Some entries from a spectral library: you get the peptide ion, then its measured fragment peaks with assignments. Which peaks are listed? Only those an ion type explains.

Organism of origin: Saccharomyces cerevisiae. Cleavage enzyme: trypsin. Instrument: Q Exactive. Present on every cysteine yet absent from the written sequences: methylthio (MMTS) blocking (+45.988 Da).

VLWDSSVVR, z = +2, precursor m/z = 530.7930
961.502;9 y8
848.420;100 y7
830.418;2 y7-H2O
662.343;51 y6
547.317;49 y5
460.285;8 y4
416.201;12 y7-NH3^2
302.111;5 int. WD
300.169;5 int. LW
213.158;25 b2
185.164;83 a2
175.118;17 y1
159.091;39 imm. W
86.097;100 imm. L/I
Posterior probability: 0.99

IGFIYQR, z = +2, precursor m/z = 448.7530
783.413;27 y6
726.392;7 y5
579.324;14 y4
466.239;20 y3
318.182;5 b3
303.177;2 y2
286.149;3 y2-NH3
261.158;6 int. FI
233.164;8 int. FI-CO
175.118;11 y1
171.112;8 b2
143.117;6 a2
136.075;15 imm. Y
120.081;53 imm. F
101.071;5 imm. Q
86.097;100 imm. L/I
84.045;5 imm. Q-NH3
Posterior probability: 0.99

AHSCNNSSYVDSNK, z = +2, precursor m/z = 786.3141
1363.522;36 y12
1276.474;7 y11
562.281;6 y5
463.211;19 y4
348.187;17 y3
296.134;18 b3
278.124;5 b3-H2O
261.154;6 y2
209.102;100 b2
181.107;27 a2
147.112;4 y1
129.101;20 y1-H2O
110.071;19 imm. H
Posterior probability: 0.99